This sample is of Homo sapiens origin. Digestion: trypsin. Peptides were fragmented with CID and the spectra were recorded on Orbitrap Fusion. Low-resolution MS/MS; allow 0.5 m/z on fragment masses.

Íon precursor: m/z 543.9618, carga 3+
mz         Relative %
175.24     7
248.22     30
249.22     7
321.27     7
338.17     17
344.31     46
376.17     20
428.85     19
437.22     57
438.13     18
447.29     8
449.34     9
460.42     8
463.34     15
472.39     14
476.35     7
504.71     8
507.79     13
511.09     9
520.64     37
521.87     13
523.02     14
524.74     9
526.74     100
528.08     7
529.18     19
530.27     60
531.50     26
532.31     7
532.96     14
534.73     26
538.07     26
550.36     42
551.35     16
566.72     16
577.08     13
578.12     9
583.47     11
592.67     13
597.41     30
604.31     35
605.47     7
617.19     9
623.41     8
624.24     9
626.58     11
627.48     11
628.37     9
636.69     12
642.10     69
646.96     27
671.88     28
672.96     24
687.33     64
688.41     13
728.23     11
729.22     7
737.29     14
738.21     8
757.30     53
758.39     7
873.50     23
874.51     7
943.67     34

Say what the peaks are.
175.24 y1 +R, 338.17 y2 +Y, 437.22 y3 +V, 550.36 y4 +L, 687.33 y5 +H, 344.31 y5 2+, 873.50 y6 +W, 636.69 y10 2+, 530.27 b3 +[+229.1629]-QGD, 757.30 b5 +GK[+42.0106], 472.39 b6 2+ +W, 597.41 b8 2+ +HL, 646.96 b9 2+ +V, 728.23 b10 2+ +Y, 463.34 b6-H2O 2+, 538.07 precursor-H2O 3+, 438.13 y3 iso1, 551.35 y4 iso1, 688.41 y5 iso1, 758.39 b5 iso1, 874.51 y6 iso1

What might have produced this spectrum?
[+229.1629]-QGDGK[+42.0106]WHLVYR (firm)

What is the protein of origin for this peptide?
Copine-1 (CPNE1, Q99829), residues 167 to 177.